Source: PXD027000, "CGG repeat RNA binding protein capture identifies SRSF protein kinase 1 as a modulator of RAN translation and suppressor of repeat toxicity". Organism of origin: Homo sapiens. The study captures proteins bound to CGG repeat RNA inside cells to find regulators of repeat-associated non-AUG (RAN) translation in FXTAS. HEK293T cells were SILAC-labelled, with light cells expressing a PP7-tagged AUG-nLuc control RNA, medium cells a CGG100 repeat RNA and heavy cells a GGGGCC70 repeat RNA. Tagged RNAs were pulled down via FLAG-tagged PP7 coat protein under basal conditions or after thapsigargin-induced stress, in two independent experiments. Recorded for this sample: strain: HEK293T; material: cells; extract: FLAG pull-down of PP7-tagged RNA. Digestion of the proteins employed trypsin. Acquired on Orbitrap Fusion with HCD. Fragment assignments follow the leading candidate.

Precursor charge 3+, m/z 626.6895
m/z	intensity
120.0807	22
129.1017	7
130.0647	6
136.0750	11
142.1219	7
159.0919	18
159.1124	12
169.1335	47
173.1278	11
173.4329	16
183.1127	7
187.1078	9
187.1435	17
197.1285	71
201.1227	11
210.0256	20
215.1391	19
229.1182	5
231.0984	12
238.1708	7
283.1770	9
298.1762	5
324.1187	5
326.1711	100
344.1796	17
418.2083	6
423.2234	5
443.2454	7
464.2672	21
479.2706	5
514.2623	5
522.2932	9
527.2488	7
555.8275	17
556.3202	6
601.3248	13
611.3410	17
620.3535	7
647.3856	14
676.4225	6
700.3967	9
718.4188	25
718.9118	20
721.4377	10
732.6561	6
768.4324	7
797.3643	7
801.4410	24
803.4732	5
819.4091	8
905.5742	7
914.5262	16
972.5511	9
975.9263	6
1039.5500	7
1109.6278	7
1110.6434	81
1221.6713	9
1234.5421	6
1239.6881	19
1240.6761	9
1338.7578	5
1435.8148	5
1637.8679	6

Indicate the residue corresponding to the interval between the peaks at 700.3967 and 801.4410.
It works out to 101.0443, which fits threonine (T) (residue mass 101.0477).

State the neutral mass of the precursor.
1877.047 Da, where the mass equals 3 times (m/z − 1.00728).

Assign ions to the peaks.
238.1708 (y2 +SK(+4)), 464.2672 (y4 +PE), 601.3248 (y5 +H), 700.3967 (y6 +V), 801.4410 (y7 +T), 914.5262 (y8 +L), 1110.6434 (y10 +PV), 555.8275 (y10(2+)), 1239.6881 (y11 +E), 620.3535 (y11(2+)), 1338.7578 (y12 +V), 1435.8148 (y13 +P), 718.4188 (y13(2+)), 215.1391 (b2 +LT), 344.1796 (b3 +E), 443.2454 (b4 +V), 1221.6713 (y11-18), 611.3410 (y11-18(2+)), 197.1285 (b2-18), 326.1711 (b3-18), 522.2932 (b5-18), 187.1435 (a2), 173.1278 (int. TV-28), 183.1127 (int. TV-18), 201.1227 (int. TV), 229.1182 (int. EV), 231.0984 (int. TE), 423.2234 (int. PVEP), 647.3856 (int. PVLTVH)

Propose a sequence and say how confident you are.
LTEVPVEPVLTVHPESK(+4)
Reliability: high, 99%

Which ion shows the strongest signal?
mz=326.1711; ion=b3-18; description=the first 3 residues (LTE), charge 1+ after loss of water

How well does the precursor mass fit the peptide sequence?
The error is +1.0 ppm, given a calculated m/z of 626.6889.